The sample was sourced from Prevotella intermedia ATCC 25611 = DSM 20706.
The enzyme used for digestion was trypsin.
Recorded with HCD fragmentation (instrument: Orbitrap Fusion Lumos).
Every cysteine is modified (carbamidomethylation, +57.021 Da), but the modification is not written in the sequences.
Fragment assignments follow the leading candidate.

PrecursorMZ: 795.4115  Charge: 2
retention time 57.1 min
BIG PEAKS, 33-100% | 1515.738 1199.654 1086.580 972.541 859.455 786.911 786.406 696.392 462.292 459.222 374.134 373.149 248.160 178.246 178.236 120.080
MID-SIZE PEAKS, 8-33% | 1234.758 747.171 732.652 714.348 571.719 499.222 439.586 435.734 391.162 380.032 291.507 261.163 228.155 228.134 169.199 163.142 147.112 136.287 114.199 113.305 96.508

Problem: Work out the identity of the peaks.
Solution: 120.080 -> imm(F); 147.112 -> y1; 228.134 -> int. LN; 248.160 -> y2; 373.149 -> b3-H2O; 374.134 -> b3-NH3; 391.162 -> b3; 462.292 -> y4; 696.392 -> y6; 714.348 -> b6-NH3; 786.406 -> prec-H2O^2+; 786.911 -> prec-H2O^2+ 13C; 859.455 -> y7; 972.541 -> y8; 1086.580 -> y9

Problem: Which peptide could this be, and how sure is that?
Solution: QDFLNIYSFTLTK
Est. probability: 0.99

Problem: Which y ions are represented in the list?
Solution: y1, y2, y4, y6, y7, y8 and y9.

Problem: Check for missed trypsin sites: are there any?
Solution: No site was missed.

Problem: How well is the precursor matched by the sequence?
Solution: The theoretical value, m/z 795.4141, yields a relative error of -3.3 ppm.

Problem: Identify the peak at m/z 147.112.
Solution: The signal at m/z 147.112 corresponds to y1, namely the last residue (K), charge 1+.